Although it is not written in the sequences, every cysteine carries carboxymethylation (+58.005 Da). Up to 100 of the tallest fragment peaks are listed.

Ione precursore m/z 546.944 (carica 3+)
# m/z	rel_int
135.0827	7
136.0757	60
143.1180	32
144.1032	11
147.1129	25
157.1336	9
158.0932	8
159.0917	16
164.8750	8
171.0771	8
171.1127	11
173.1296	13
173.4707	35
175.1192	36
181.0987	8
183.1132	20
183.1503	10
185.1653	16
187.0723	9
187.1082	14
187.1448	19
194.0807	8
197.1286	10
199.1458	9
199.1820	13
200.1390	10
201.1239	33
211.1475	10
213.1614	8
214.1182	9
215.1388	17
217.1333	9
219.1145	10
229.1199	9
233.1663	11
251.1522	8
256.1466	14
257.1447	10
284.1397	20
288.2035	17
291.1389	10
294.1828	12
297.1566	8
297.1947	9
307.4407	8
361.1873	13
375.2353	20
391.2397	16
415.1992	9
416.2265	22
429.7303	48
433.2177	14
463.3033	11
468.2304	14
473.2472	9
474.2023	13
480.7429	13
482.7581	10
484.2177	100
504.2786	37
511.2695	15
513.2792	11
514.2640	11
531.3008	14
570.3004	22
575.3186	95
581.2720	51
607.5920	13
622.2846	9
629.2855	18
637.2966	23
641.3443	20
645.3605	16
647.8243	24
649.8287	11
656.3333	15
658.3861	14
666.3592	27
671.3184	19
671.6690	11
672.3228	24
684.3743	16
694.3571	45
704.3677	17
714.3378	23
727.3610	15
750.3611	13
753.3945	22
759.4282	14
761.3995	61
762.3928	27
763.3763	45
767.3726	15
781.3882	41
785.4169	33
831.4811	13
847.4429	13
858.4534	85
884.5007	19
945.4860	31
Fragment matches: 175.1192: y1+; 375.2353: y3+; 504.2786: y4+; 575.3186: y5+; 761.3995: y6+; 858.4534: y7+; 429.7303: y7++; 945.4860: y8+; 473.2472: y8++; 484.2177: b4+; 581.2720: b5+; 291.1389: b5++; 694.3571: b6+; 781.3882: b7+; 158.0932: y1-NH3+; 753.3945: y13-H2O++; 763.3763: b7-H2O+; 666.3592: a6+; 159.0917: Imm-W
Match: DRPDPLSPWAELSR
Match confidence: firm, 99%
Mods: none; Elemental formula: C72H111N21O23; Monoisotopic mass: 1637.8162 Da; Matched intensity: 39%; Bonds covered: 9 of 13; Precursor neutral mass: 1637.810 Da

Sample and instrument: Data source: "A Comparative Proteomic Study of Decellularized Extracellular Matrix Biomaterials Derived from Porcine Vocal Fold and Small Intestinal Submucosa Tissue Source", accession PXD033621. The sample was obtained from Sus scrofa. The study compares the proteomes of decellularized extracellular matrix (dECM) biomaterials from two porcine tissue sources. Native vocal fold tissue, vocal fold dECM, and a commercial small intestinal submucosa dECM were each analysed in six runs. The sample: material: vocal fold; treatment: decellularized. Digested with trypsin. The instrument used was Orbitrap Fusion.